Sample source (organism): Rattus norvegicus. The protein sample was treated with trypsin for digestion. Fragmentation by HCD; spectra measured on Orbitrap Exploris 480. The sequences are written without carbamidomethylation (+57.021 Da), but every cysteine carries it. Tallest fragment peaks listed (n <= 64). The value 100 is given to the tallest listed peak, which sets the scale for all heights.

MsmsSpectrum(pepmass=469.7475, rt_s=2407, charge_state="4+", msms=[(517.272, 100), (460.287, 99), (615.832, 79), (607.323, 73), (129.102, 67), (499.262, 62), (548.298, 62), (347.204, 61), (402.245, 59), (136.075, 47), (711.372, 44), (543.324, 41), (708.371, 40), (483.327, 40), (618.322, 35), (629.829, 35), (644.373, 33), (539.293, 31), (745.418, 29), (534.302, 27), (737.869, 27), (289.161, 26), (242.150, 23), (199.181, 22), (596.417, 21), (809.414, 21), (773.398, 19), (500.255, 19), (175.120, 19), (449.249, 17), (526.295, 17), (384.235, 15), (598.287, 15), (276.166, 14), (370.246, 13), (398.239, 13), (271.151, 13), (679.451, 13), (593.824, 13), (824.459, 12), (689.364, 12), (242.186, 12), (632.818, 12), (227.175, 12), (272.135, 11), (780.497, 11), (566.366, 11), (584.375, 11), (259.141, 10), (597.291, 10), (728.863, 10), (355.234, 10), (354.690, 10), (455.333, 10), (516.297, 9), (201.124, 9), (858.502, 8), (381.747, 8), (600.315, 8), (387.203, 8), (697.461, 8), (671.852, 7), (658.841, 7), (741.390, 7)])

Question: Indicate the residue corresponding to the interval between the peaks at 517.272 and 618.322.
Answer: The distance between the peaks is 101.050, which fits the residue mass of threonine (T), 101.048.

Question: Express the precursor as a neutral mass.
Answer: 1874.961 Da = 4 × (m/z − 1.00728).

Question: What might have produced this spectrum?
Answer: RNLDIERPTYTN[Deamidated]LNR (99%)

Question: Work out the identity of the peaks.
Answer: 136.075 Imm-Y, 175.120 y1, 259.141 y4^2, 271.151 b2, 272.135 y2-17, 289.161 y2, 384.235 b3, 402.245 y3, 449.249 b7^2, 499.262 b4, 517.272 y4, 539.293 b9-18^2, 548.298 b9^2, 600.315 y5-18, 618.322 y5, 629.829 b10^2, 632.818 y10^2, 689.364 y11^2, 728.863 b12-18^2, 737.869 b12^2, 741.390 b6

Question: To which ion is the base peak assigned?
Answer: The m/z 517.272 peak is y4, meaning the last 4 residues (NLNR), charge 1+.

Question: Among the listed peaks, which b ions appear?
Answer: b2, b3, b4, b6, b7, b9, b10 and b12.

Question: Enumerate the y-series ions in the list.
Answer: y1, y2, y3, y4, y5, y10 and y11.